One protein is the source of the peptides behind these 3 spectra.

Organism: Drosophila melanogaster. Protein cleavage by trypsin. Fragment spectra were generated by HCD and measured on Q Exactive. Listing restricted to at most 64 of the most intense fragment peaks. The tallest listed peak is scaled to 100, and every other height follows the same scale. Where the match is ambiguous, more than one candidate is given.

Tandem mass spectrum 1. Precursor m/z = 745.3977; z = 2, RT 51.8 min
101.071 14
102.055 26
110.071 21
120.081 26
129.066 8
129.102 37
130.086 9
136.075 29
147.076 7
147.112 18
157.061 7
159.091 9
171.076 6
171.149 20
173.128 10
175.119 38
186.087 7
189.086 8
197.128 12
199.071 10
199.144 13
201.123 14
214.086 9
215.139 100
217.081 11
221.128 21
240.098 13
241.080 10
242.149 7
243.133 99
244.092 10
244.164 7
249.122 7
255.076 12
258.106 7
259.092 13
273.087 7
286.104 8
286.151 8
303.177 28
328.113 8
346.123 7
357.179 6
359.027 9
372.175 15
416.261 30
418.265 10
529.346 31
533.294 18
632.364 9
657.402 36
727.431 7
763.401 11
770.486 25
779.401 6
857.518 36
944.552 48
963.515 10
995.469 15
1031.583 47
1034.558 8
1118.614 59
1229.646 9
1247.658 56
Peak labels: 101.071 = Q immonium; 102.055 = E immonium; 173.128 = int SL-CO; 175.119 = y1; 189.086 = int ES-CO; 199.071 = int ES-H2O; 201.123 = int SL; 215.139 = a2; 217.081 = int ES; 241.080 = int EE-H2O; 242.149 = int LQ; 243.133 = b2; 259.092 = int EE; 286.151 = y2-NH3; 303.177 = y2; 328.113 = int EES-H2O; 346.123 = int EES; 372.175 = b3; 416.261 = y3; 529.346 = y4; 657.402 = y5; 770.486 = y6; 857.518 = y7; 944.552 = y8; 1031.583 = y9; 1118.614 = y10; 1229.646 = y11-H2O; 1247.658 = y11
Shortlist:
1) LEESSSSLQLLQR (confidence 99%)

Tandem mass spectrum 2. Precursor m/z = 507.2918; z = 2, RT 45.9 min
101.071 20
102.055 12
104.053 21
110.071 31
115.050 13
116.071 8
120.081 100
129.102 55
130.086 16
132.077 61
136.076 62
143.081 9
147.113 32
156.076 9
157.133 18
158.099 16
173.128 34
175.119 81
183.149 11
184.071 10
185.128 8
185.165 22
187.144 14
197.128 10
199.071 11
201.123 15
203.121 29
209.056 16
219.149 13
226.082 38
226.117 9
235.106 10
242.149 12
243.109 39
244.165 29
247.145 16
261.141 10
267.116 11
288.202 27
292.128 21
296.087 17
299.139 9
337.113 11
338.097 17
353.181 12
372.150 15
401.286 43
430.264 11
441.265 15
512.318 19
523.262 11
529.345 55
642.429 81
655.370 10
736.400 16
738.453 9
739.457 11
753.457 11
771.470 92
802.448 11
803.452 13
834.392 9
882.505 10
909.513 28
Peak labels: 101.071 = Q immonium; 102.055 = E immonium; 175.119 = y1; 226.082 = b2-NH3; 243.109 = b2; 288.202 = y2; 372.150 = b3; 401.286 = y3; 441.265 = y7-H2O++; 512.318 = y4-NH3; 529.345 = y4; 642.429 = y5; 753.457 = y6-H2O; 771.470 = y6; 882.505 = y7-NH3
Shortlist:
1) NQELQLLR (confidence 99%)

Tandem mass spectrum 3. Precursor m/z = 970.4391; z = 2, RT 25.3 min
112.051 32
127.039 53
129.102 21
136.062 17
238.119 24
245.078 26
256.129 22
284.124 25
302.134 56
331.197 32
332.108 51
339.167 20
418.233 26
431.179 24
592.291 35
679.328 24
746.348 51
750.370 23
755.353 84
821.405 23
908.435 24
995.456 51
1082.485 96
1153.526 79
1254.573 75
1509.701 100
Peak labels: 129.102 = y1-H2O; 238.119 = int PSA-H2O; 245.078 = int DE; 256.129 = int PSA; 284.124 = b3-H2O; 302.134 = b3; 331.197 = y3; 332.108 = int SDE; 418.233 = y4; 431.179 = b4; 592.291 = y6; 679.328 = y7; 746.348 = y17-H2O++; 750.370 = y8; 755.353 = y17++; 821.405 = y9; 908.435 = y10; 995.456 = y11; 1082.485 = y12; 1153.526 = y13; 1254.573 = y14; 1509.701 = y17
Shortlist:
1) VSDEPSATASSSAASSSSPSK (confidence 99%)

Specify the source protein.
Protein lava lamp (lva, Q8MSS1).